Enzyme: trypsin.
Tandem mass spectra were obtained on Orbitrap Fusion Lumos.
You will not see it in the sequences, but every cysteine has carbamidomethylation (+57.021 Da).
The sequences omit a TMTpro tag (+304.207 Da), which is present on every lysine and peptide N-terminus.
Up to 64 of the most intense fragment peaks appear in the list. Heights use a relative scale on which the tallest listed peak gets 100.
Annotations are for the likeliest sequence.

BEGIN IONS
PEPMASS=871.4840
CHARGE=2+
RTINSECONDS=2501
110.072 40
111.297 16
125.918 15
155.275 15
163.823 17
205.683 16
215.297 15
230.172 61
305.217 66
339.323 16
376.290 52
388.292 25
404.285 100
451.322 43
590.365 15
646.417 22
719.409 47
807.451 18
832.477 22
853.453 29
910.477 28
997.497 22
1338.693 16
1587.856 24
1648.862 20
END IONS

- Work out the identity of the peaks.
  451.322 y1 +K; 853.453 y5; 910.477 y6 +G; 1338.693 y9 +WEL; 404.285 b1 +V; 590.365 b2 +W; 719.409 b3 +E; 376.290 a1; 305.217 intact tag

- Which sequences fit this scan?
  VWELGGCANK
How sure: 99%
Runners-up: n/a

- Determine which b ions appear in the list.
  b1, b2 and b3.

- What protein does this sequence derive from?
  Signal recognition particle receptor subunit alpha (Srpra, Q9DBG7), residues 246 to 255.

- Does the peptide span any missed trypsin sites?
  No site was missed.

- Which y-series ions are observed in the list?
  y1, y5, y6 and y9.